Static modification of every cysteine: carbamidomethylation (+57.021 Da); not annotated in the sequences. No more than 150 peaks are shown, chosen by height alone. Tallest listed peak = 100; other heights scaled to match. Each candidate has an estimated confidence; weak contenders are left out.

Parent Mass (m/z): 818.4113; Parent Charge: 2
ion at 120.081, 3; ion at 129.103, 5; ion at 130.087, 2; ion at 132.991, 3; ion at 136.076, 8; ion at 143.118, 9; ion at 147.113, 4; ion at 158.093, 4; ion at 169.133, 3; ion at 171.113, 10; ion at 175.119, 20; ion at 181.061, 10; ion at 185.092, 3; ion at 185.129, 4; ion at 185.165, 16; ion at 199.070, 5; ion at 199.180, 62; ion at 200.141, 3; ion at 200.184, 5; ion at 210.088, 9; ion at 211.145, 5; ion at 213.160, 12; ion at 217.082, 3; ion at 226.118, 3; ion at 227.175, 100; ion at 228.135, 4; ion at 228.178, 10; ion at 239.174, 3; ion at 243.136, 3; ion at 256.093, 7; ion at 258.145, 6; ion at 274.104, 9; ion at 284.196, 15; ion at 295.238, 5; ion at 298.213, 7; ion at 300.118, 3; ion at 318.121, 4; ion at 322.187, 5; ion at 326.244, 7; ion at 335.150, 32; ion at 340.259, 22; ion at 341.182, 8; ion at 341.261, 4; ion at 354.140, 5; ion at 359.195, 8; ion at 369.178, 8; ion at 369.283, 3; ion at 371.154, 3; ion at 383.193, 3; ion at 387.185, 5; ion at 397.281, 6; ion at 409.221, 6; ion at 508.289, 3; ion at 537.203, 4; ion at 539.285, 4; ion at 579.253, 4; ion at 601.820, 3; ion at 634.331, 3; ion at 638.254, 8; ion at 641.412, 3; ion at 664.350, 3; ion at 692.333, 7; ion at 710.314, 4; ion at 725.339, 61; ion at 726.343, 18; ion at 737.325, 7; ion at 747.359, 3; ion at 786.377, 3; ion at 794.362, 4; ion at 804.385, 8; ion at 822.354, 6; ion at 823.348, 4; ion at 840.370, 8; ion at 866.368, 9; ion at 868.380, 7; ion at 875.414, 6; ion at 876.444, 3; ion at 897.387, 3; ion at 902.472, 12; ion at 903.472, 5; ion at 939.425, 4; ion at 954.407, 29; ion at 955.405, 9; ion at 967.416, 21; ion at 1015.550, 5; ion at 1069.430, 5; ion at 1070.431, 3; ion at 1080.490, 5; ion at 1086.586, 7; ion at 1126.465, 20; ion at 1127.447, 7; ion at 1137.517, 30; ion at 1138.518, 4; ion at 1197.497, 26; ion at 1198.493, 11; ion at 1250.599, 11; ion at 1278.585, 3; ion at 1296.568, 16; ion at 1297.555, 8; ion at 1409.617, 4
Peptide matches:
* ILIVAGDGGN[Deamidated]GCVSFR, 99%
Formula: C70H114N20O23S
Theoretical neutral mass: 1634.8086 Da
Precursor mass error: -0.4 ppm
Intensity explained: 56%
Bonds covered: 13 of 15
Protein: GTPase Obg (obg, B4F2A8)
Matched peaks:
* 227.175 = b2
* 199.180 = a2
* 725.339 = y6
* 954.407 = y9
* 1197.497 = y12
* 340.259 = b3
* 175.119 = y1
* 1126.465 = y11
* 726.343 = y6 iso1
* 185.165 = internal IV-28
* 1296.568 = y13
* 284.196 = internal IVA
* 213.160 = internal IV
* 1198.493 = y12 iso1
* 228.178 = b2 iso1
* 171.113 = internal VA
* 955.405 = y9 iso1
* 143.118 = internal VA-28
* 840.370 = y7
* 326.244 = internal LIV
* 397.281 = internal LIVA
* 409.221 = y3
* 822.354 = y7-18
* 322.187 = y2
* 200.184 = a2 iso1
* 1069.430 = y10
* 158.093 = y1-17
* 228.135 = internal VAG
* 341.261 = b3 iso1
* 897.387 = y8
* 1070.431 = y10 iso1
* 508.289 = y4
* 120.081 = Imm-F

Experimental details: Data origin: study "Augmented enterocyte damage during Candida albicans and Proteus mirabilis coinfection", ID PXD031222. The study covers Candida albicans and Proteus mirabilis HI4320. Conditions of this sample: strain: HI4320; medium: KBM cell culture medium; treatment: none (unconditioned medium); time: 5 h. Proteins were cut into peptides with trypsin. Instrument = Q Exactive HF.